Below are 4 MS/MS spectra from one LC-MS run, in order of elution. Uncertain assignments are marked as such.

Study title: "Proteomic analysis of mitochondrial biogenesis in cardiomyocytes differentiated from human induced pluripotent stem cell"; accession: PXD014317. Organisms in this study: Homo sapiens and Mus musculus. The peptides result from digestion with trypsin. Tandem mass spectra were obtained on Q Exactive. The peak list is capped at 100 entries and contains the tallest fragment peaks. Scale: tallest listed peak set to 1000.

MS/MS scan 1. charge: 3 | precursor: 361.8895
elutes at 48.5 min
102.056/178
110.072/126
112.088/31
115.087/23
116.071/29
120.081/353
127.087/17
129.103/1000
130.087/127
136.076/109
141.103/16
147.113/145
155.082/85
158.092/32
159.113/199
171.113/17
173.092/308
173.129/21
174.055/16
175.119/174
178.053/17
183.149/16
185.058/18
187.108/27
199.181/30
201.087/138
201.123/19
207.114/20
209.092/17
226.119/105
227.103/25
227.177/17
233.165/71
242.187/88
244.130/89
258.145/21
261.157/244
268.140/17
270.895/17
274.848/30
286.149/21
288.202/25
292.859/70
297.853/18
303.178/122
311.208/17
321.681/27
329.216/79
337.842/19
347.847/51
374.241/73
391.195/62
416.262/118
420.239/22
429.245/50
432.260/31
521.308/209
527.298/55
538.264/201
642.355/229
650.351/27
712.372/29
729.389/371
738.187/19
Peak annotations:
  175.119 y1 +R
  303.178 y2 +Q
  416.262 y3 +I
  642.355 y5 +PE
  321.681 y5(2+)
  729.389 y6 +S
  429.245 y7(2+) +K
  227.177 b2 +IL
  158.092 y1-NH3
  286.149 y2-NH3
  527.298 y4-H2O
  420.239 y7-H2O(2+)
  199.181 a2
  311.208 int LKS-H2O
  329.216 int LKS
  102.056 immonium E
  112.088 immonium R-NH3
Proposed sequence: ILKSPEIQR (high)
Modified residues: none
Precursor error: +1.7 ppm

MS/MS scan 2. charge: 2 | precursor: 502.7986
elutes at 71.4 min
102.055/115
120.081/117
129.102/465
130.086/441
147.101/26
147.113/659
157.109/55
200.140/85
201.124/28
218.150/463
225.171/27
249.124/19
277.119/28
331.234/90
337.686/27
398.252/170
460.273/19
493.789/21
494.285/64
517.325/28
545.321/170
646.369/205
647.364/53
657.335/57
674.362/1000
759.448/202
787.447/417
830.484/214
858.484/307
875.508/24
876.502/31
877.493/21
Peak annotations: no assignments
Proposed sequence: none found

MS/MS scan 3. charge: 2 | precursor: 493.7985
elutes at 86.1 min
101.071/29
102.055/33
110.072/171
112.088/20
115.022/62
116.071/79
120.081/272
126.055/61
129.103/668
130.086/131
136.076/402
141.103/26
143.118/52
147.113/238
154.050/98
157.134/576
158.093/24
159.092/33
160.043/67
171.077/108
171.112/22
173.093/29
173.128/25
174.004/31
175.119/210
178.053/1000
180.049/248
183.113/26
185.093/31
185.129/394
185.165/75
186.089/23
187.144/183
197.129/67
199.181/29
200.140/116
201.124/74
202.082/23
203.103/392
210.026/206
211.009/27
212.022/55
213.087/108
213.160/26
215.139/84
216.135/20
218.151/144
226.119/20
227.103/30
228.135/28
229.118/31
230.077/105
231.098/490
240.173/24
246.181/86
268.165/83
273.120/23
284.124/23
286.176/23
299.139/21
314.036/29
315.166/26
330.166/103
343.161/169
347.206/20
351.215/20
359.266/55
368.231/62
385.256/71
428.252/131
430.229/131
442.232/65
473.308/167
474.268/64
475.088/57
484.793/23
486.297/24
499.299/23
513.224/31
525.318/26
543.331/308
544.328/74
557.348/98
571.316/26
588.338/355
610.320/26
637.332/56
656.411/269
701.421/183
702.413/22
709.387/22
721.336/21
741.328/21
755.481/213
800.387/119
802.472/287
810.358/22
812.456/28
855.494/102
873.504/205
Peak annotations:
  147.113 y1 +K
  218.151 y2 +A
  588.338 y6
  701.421 y7 +L
  351.215 y7(2+)
  802.472 y8 +T
  873.504 y9 +A
  185.129 b2 +LA
  286.176 b3 +T
  129.103 y1-H2O
  130.086 y1-NH3
  200.140 y2-H2O
  201.124 y2-NH3
  330.166 y3-NH3
  571.316 y6-NH3
  855.494 y9-H2O
  428.252 y9-H2O(2+)
  268.165 b3-H2O
  157.134 a2
  484.793 parent-H2O(2+)
  102.055 immonium E
Proposed sequence: LATLGALEAK (high)
Modified residues: none
Precursor error: +1.7 ppm

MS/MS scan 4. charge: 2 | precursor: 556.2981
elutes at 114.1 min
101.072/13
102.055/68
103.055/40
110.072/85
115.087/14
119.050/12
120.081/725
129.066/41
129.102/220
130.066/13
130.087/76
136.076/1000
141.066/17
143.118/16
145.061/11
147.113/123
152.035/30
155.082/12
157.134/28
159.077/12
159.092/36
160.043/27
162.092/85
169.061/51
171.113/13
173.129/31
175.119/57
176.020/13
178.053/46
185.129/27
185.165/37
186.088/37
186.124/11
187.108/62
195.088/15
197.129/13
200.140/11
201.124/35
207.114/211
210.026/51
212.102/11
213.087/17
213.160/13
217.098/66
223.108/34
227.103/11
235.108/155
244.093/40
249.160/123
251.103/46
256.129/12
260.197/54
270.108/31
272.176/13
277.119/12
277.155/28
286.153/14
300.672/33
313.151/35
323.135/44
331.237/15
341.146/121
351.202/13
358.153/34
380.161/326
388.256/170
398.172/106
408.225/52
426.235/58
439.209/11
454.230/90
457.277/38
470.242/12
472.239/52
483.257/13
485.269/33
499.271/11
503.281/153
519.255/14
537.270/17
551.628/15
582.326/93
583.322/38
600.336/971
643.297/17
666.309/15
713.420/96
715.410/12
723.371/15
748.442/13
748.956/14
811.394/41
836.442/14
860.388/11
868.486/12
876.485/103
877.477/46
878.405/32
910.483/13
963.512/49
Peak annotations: no assignments
Proposed sequence: unidentified